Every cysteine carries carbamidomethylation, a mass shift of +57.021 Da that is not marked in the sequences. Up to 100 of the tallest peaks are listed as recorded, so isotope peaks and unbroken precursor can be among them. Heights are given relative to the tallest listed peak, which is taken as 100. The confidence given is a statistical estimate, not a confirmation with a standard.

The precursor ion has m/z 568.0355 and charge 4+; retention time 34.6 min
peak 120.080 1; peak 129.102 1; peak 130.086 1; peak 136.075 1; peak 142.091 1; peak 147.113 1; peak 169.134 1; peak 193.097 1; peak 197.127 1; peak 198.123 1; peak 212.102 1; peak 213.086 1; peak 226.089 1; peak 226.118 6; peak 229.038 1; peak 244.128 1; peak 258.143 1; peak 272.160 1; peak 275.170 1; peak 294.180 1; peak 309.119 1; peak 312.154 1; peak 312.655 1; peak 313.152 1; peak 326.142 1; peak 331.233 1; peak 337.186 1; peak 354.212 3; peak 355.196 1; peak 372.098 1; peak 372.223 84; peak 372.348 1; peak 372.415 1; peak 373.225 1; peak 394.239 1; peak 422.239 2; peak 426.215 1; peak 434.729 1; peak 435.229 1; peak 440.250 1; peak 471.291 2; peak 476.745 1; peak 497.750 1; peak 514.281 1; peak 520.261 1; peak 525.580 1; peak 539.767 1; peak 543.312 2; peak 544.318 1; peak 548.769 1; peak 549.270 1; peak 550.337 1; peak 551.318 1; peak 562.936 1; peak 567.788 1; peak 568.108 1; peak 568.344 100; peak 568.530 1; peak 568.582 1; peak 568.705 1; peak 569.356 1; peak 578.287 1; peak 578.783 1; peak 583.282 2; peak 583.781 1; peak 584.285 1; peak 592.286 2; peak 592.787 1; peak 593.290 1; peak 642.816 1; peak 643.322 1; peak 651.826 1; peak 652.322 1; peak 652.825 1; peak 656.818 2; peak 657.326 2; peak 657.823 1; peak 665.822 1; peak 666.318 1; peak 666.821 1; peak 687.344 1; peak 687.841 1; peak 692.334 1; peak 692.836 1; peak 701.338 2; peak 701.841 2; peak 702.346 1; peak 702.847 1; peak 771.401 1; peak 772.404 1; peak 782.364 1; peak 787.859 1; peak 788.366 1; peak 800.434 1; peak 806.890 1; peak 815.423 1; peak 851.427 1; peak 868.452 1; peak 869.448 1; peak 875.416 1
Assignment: KPNTVSTSHSGSFAPNNPDLAK [possible]
Precursor neutral mass: 2268.113 Da
Matched peaks:
147.113: y1
331.233: y3
543.312: y5
272.160: y5^2
771.401: y7
868.452: y8
434.729: y8^2
815.423: b8
476.745: b9^2
520.261: b10^2
548.769: b11^2
592.286: b12^2
665.822: b13^2
701.338: b14^2
806.890: b16^2
129.102: y1-H2O
130.086: y1-NH3
851.427: y8-NH3
426.215: y8-NH3^2
578.287: y11-H2O^2
539.767: b11-H2O^2
583.282: b12-H2O^2
656.818: b13-H2O^2
692.334: b14-H2O^2
120.080: imm. F
435.229: y8^2 M+1
544.318: y5 M+1
549.270: b11^2 M+1
578.783: y11-H2O^2 M+1
583.781: b12-H2O^2 M+1
584.285: b12-H2O^2 M+2
592.787: b12^2 M+1
593.290: b12^2 M+2
666.318: b13^2 M+1
666.821: b13^2 M+2
692.836: b14-H2O^2 M+1
701.841: b14^2 M+1
702.346: b14^2 M+2
702.847: b14^2 M+3
772.404: y7 M+1
869.448: y8 M+1

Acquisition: The biological material was derived from Homo sapiens. The sample: material: frontal cortex; clinical group: Alzheimer's disease. The proteins underwent trypsin digestion. Run on Orbitrap Eclipse, fragmented with HCD.